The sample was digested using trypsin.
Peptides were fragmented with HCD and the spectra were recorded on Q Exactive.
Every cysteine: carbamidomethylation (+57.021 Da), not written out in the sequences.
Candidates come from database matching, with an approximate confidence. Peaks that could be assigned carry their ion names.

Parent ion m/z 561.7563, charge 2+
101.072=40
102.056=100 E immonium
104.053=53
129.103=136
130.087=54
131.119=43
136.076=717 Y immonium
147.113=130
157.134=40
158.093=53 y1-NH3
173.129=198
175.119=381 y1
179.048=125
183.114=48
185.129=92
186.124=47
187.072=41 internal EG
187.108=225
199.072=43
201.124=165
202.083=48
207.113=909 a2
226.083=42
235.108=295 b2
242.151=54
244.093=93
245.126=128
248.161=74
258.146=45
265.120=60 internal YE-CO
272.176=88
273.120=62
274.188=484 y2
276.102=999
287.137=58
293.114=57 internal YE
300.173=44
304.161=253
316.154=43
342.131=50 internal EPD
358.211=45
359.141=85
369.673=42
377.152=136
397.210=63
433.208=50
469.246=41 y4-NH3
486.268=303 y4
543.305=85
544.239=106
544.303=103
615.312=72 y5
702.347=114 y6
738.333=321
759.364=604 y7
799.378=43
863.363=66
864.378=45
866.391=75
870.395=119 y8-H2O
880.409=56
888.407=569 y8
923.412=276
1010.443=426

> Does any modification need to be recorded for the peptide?
None to report.

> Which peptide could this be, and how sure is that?
AYEGSEPDVR
Probability correct: 99%
Further peaks fit a co-eluting peptide: ISGGAPEDSYK (2+, m/z 562.27): 147.11 [y1], 201.12 [b2], 258.15 [b3], 397.21 [y3], 738.33 [y6], 866.39 [y8], 923.41 [y9], 1010.44 [y10]